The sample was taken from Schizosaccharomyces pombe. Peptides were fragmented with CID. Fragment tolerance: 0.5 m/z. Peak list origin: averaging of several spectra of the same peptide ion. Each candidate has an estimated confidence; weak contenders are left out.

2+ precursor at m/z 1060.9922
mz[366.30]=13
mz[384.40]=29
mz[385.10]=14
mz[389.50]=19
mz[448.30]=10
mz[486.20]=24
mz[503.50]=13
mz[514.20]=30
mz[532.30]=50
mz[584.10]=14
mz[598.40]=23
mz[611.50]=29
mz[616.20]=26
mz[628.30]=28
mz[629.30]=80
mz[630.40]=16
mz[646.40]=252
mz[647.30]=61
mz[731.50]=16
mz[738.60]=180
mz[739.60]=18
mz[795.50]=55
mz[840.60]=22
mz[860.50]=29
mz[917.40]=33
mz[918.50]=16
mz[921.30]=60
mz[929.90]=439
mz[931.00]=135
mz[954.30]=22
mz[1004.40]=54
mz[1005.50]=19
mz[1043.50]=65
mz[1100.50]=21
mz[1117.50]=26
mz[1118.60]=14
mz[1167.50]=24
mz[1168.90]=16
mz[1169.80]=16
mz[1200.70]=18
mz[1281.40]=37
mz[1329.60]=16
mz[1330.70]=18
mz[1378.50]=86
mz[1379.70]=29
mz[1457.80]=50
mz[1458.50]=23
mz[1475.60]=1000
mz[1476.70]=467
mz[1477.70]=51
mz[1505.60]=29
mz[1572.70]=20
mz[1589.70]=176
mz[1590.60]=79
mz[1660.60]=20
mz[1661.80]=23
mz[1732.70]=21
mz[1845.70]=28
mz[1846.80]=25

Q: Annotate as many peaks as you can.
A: y5 at 616.20, y7 +ED at 860.50, y8 +G at 917.40, y9 +S at 1004.40, y10 +Y at 1167.50, y11 +N at 1281.40, y12 +P at 1378.50, y13 +P at 1475.60, y13(2+) at 738.60, y14 +N at 1589.70, y14(2+) at 795.50, y17(2+) +PTA at 929.90, b5 at 532.30, b6 +N at 646.40, b9 +PPN at 954.30, b10 +Y at 1117.50, b14 at 1505.60, b16 +QV at 1732.70, b17 +I at 1845.70, y5-18 at 598.40, y13-18 at 1457.80, y13-17 at 1458.50, y14-17 at 1572.70, b5-18 at 514.20, b6-18 at 628.30, b6-17 at 629.30, b10-17 at 1100.50, b6-17+i at 630.40, b6+i at 647.30, y8+i at 918.50, y9+i at 1005.50, b10+i at 1118.60, y12+i at 1379.70, y13+i at 1476.70, y14+i at 1590.60, b17+i at 1846.80

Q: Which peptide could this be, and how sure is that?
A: FDPTANPPNYSGEDQVIEK [99%]

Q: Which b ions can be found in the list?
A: b5, b6, b9, b10, b14, b16 and b17.